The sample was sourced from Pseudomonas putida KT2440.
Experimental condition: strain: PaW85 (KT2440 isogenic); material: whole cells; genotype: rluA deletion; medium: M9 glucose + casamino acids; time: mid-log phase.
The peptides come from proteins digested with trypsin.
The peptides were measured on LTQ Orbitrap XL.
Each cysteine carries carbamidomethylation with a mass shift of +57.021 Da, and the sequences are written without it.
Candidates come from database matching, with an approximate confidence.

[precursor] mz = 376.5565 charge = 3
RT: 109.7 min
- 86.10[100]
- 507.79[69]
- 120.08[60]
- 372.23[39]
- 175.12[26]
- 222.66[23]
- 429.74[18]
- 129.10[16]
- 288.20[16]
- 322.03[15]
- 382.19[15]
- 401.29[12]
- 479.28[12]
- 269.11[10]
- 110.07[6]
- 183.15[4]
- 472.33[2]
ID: LGVDAIDLRR, probability 99%
PTMs: none; Bond coverage: 6 of 9
Fragment assignments:
- 86.10[100] "imm(L/I)"
- 507.79[69] "y9(2+)"
- 120.08[60] "?"
- 372.23[39] "y6(2+)"
- 175.12[26] "y1"
- 222.66[23] "y3(2+)"
- 429.74[18] "y7(2+)"
- 129.10[16] "?"
- 288.20[16] "?"
- 322.03[15] "?"
- 382.19[15] "?"
- 401.29[12] "?"
- 479.28[12] "y8(2+)"
- 269.11[10] "?"
- 110.07[6] "?"
- 183.15[4] "?"
- 472.33[2] "?"